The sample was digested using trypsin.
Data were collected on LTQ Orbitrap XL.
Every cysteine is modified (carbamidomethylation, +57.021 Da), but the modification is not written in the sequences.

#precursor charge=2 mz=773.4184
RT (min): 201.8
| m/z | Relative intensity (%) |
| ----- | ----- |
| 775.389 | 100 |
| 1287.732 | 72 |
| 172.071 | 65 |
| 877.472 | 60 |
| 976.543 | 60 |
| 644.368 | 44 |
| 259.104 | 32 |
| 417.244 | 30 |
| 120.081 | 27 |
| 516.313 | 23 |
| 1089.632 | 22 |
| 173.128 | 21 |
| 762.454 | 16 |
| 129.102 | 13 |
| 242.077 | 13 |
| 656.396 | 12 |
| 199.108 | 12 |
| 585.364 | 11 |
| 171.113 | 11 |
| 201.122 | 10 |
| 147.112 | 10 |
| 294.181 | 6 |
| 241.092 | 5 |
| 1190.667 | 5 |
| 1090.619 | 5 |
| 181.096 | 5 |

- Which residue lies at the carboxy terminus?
  Lysine, K.

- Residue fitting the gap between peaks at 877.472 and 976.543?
  It works out to 99.071, which fits valine (V) (residue mass 99.068).

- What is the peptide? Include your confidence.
  NGSPTLVDFVVGNVK
How sure: almost certain
Lower-ranked matches: -

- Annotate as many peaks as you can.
  y(1) at 147.112 | y(4) at 417.244 | y(5) at 516.313 | y(7) at 762.454 | y(8) at 877.472 | y(9) at 976.543 | y(10) at 1089.632 | y(11) at 1190.667 | y(12) at 1287.732 | y(12)(2+) at 644.368 | b(2) at 172.071 | b(3) at 259.104 | y(1)-H2O at 129.102 | b(3)-H2O at 241.092 | b(3)-NH3 at 242.077 | int. PT-CO at 171.113 | int. PT-H2O at 181.096 | int. PT at 199.108 | F immonium at 120.081